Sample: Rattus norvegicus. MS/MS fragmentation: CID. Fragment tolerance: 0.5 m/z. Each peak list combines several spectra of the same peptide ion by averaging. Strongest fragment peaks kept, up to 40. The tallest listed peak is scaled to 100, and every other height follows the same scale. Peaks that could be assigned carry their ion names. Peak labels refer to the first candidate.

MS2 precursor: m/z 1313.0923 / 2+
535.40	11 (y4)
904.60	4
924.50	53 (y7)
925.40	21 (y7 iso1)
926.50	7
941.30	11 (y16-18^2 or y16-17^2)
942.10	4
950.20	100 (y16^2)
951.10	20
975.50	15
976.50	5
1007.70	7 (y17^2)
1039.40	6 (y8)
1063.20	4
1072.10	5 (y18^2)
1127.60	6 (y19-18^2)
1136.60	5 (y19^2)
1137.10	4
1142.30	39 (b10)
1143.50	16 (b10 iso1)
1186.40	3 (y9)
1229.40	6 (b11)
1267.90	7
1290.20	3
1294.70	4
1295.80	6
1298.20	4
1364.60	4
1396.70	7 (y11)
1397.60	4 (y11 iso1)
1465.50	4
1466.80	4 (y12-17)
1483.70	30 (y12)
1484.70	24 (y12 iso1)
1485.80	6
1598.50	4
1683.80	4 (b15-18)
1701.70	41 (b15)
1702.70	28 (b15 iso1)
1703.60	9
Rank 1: Q(-17.03)LEEEDGSRDSPLFDFIESC(+57.02)LR
Chance of being right: 99%
Molecular formula: C112H169N29O42S
Monoisotopic mass: 2624.1701 Da
Explained intensity: 79%
Protein match: Coatomer subunit gamma-1 (Copg1, Q4AEF8)
Taxon: Rattus norvegicus
Stretches of unproven order: Q1-E3, G7-D10, P12-L13, F16-E18, S19-R22